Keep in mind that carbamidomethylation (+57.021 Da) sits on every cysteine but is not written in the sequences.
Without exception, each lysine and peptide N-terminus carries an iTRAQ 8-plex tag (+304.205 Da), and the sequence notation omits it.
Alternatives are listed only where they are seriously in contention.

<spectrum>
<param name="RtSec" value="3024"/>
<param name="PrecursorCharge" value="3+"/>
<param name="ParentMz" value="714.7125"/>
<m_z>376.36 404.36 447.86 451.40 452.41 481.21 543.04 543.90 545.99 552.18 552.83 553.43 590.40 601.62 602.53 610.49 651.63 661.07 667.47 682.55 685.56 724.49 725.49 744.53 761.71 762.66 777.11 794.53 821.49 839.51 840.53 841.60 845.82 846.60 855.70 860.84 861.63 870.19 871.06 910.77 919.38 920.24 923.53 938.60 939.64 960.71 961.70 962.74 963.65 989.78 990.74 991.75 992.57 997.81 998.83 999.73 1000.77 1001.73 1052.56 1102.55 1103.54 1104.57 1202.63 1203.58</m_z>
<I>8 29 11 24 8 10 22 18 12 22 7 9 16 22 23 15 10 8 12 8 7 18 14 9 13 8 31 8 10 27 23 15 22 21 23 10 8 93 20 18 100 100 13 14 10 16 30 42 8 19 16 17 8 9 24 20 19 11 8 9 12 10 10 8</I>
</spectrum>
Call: VGEGFEEETVD(-18.01)GRK (medium, 65%) / VGEGFEEET(-18.01)VDGRK (very low, 20%) / something unlisted (very low, 15%)
These differ only in where the modification sits.
Precursor neutral mass: 2141.116 Da
Peak annotations, assuming the first:
376.36: a1
404.36: b1
451.40: y1
452.41: y1 M+1
545.99: y7++
590.40: b3
610.49: y8++
682.55: b10-H2O++
744.53: y4-NH3
761.71: y4
762.66: y4 M+1
777.11: y11++
794.53: b5
870.19: y13++
923.53: b6
961.70: y6
1052.56: b7

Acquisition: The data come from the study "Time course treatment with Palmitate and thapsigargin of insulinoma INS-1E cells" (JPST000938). The sample derives from Rattus rattus. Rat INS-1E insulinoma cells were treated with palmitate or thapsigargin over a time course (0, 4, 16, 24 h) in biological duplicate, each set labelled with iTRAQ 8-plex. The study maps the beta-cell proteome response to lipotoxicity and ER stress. Digestion was done with trypsin. Setup: LTQ Orbitrap Velos, CID. MS2 resolution: low (0.5 m/z tolerance).